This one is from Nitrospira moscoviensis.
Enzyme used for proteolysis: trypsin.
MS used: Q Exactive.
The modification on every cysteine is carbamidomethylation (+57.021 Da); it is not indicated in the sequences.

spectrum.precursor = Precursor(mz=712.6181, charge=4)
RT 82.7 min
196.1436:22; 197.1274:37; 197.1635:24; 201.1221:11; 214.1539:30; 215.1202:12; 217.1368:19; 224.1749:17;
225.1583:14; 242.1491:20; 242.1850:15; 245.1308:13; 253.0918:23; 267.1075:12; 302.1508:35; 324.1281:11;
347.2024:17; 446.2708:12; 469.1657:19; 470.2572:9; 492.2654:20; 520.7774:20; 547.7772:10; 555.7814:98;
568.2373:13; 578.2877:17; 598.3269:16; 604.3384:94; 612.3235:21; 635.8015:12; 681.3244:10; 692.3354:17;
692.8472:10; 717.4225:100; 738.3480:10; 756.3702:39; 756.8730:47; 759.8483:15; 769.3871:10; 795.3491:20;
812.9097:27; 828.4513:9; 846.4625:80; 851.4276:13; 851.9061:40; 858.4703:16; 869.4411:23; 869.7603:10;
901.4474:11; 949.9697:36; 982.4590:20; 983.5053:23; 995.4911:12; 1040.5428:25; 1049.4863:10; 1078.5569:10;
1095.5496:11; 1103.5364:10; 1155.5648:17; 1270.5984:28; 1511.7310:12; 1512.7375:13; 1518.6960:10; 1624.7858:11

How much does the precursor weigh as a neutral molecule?
Computed: 2846.443 Da. Method: (m/z − 1.00728) × 4.

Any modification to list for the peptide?
No modification to report.

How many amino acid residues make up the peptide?
27 residues in total.

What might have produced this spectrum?
KLMGIVSEHDLLGALDDGHELGTVTAR [high, 99%]

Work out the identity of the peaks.
int. TV 201.1221, int. LM-CO 217.1368, b2-H2O 224.1749, b2-NH3 225.1583, int. LGA 242.1491, b2 242.1850, int. LM 245.1308, int. HD 253.0918, int. EH 267.1075, int. LMG 302.1508, int. GHE 324.1281, y3 347.2024, y4 446.2708, int. SEHD 469.1657, y9^2 492.2654, y10^2 520.7774, b10^2 555.7814, y11^2 578.2877, y6 604.3384, b11^2 612.3235, y12^2 635.8015, y13^2 692.3354, y7 717.4225, y15^2 756.3702, y15^2 isotope 756.8730, y16^2 812.9097, y8-H2O 828.4513, y8 846.4625, b8 858.4703, y19^2 995.4911, y10 1040.5428, y21^2 1103.5364, y11 1155.5648, y12 1270.5984, y15 1511.7310, y15 isotope 1512.7375